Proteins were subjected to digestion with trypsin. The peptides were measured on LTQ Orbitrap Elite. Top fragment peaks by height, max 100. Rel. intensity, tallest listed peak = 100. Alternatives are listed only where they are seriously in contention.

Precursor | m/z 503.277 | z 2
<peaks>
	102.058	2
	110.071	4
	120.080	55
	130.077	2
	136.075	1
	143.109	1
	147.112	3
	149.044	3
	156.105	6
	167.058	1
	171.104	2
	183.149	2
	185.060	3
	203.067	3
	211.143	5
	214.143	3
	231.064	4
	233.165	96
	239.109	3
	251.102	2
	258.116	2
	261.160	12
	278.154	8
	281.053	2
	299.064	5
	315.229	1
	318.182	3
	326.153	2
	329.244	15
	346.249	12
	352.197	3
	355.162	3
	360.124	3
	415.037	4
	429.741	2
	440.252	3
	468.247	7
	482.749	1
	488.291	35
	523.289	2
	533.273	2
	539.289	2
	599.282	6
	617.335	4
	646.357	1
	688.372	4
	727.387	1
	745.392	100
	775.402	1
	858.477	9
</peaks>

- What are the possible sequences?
  FIGAEPLMK
Certainty: very high

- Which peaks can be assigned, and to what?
  - y7, 745.392
- a2, 233.165
- immonium F, 120.080
- y4, 488.291
- b2, 261.160
- y8, 858.477
- y2, 278.154
- internal PL, 211.143
- y6, 688.372
- y5, 617.335
- internal GAEP, 355.162
- y1, 147.112
- b3, 318.182
- internal PL-CO, 183.149
- y8 2+, 429.741
- y7-H2O, 727.387

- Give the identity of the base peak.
  m/z 745.392 = y7; the last 7 residues (GAEPLMK), charge 1+.

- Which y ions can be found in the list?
  y1, y2, y4, y5, y6, y7 and y8.

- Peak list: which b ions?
  b2 and b3.